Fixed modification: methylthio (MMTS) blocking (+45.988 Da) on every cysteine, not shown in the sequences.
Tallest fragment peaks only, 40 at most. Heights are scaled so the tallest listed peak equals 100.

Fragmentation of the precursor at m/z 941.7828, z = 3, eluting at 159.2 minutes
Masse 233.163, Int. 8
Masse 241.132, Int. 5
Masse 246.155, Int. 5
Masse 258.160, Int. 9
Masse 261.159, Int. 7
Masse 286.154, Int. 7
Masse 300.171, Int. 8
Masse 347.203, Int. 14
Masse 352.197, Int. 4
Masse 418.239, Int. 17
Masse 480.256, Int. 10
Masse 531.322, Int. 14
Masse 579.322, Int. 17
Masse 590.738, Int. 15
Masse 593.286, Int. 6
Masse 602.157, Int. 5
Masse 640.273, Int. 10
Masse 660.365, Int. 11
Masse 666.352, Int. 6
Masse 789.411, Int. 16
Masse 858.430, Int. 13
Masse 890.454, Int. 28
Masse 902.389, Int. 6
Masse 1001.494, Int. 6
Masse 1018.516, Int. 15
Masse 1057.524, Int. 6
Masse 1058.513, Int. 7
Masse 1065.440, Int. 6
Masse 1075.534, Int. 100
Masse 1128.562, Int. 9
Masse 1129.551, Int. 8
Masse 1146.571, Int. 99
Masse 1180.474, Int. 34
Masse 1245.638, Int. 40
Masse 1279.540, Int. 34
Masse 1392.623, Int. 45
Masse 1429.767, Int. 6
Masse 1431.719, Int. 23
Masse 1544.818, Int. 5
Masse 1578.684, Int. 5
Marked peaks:
246.155	y2+ +AR
347.203	y3+ +T
418.239	y4+ +A
531.322	y5+ +L
660.365	y6+ +E
789.411	y7+ +E
890.454	y8+ +T
1018.516	y9+ +Q
1075.534	y10+ +G
1146.571	y11+ +A
1245.638	y12+ +V
1431.719	y13+ +W
352.197	b3+ +LTH
480.256	b4+ +Q
579.322	b5+ +V
666.352	b6+ +S
902.389	b8+ +SC
1065.440	b9+ +Y
1180.474	b10+ +D
590.738	b10++
1279.540	b11+ +V
640.273	b11++
1392.623	b12+ +L
1001.494	y9-NH3+
1057.524	y10-H2O+
1058.513	y10-NH3+
1128.562	y11-H2O+
1129.551	y11-NH3+
258.160	internal WV-CO
286.154	internal WV
300.171	internal LW
Ranking:
* LTHQVSSCYDVLWVAGQTEELATAR 99%
PTMs: only the fixed ones; Molecular formula: C122H191N33O40S2; Calculated monoisotopic mass: 2822.3368 Da; Precursor mass error: -3.6 ppm; Backbone bonds with an ion: 20 of 24; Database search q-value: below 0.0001; Protein's organism: Saccharomyces cerevisiae; Precursor neutral mass: 2822.327 Da

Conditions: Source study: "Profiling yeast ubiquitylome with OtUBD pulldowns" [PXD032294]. Organism of origin: Saccharomyces cerevisiae. Sample conditions: material: whole cell lysate, affinity pulldown eluate; medium: YPD; time: mid-exponential phase. Proteins were cut into peptides with trypsin. The experiment used Q Exactive as its mass spectrometer.